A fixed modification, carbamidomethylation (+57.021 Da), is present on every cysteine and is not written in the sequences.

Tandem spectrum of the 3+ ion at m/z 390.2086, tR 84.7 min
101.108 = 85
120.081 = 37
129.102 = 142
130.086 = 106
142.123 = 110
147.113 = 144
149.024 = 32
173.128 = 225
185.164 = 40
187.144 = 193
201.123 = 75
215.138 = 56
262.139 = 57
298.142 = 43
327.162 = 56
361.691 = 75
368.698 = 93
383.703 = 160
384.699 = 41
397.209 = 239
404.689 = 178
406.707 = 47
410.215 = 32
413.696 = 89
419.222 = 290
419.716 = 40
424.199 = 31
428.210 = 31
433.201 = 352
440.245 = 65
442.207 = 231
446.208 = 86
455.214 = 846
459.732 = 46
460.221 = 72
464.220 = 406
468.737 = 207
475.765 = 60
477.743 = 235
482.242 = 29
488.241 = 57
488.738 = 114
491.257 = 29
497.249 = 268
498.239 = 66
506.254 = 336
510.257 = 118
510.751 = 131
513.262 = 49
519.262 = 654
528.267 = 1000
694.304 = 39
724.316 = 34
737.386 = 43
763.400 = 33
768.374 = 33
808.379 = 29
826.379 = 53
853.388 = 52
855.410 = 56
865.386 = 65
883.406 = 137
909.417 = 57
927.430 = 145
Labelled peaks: 101.108: imm. K, 129.102: y1-18, 130.086: y1-17, 147.113: y1, 173.128: a2, 201.123: b2, 384.699: y6^2+, 428.210: y7^2+, 519.262: y9-18^2+, 528.267: y9^2+, 768.374: y6, 855.410: y7, 909.417: b8
Leading candidate: LSISETYDLK
P(correct): 0.99
Lower-ranked matches: none
PTMs: none
Molecular formula: C52H85N11O19
Bond coverage: 6 of 9
Precursor neutral mass: 1167.604 Da
Stretches of unproven order: E5-D8

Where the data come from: Sample: Marchantia polymorpha. Conditions of this sample: run type: fraction series; material: thallus with rhizoids; pooled conditions: Tak-1, Tak-2, Mpfer-1, Mpmri-1; extract: strong cation exchange fractionation; fraction: SCX fraction 8. Protease for the digest: trypsin. Instrument and fragmentation method: Q Exactive Plus, HCD.